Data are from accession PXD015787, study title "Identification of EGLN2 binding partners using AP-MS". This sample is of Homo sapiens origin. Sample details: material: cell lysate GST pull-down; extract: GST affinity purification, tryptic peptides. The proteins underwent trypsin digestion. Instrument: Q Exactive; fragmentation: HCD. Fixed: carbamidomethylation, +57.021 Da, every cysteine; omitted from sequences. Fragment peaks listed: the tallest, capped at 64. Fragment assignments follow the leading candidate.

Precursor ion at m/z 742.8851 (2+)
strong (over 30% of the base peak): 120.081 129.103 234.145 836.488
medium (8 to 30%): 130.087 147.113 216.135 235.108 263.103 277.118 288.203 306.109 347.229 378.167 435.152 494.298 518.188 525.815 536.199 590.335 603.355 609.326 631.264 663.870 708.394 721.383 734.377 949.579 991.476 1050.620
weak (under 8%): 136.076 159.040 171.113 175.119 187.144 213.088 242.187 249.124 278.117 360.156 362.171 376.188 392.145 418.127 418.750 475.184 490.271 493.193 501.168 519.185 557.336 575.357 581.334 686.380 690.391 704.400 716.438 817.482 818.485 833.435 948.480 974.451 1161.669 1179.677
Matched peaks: 120.08 = immonium F, 129.10 = y1-H2O, 130.09 = y1-NH3, 147.11 = y1, 159.04 = b1, 216.14 = y2-H2O, 234.15 = y2, 235.11 = int DF-CO, 242.19 = int LK, 249.12 = int FE-CO, 263.10 = int DF, 277.12 = int FE, 278.12 = a2, 306.11 = b2, 347.23 = y3, 360.16 = int FET-H2O, 362.17 = int VDF, 376.19 = int DFL, 378.17 = int FET, 418.75 = y7²⁺, 435.15 = b3, 490.27 = int KVDF, 494.30 = y4, 518.19 = b4-H2O, 525.82 = y9²⁺, 536.20 = b4, 581.33 = y10-H2O²⁺, 590.34 = y10²⁺, 609.33 = y5, 663.87 = y11²⁺, 708.39 = y6, 734.38 = precursor-NH3²⁺, 818.49 = y7-H2O, 836.49 = y7, 949.58 = y8, 974.45 = b8-NH3, 991.48 = b8, 1050.62 = y9
Peptide: (carb)-DFETLKVDFLSK [90%]
Chemical formula: C68H105N15O22; Theoretical neutral mass: 1483.7559 Da; Precursor mass error: -0.1 ppm; Cleavages seen: 11 of 11; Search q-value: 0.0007; Protein: Glutathione S-transferase class-mu 26 kDa isozyme (P08515); Protein positions: 114-125; Precursor neutral mass: 1483.756 Da; Order not shown by the fragments: none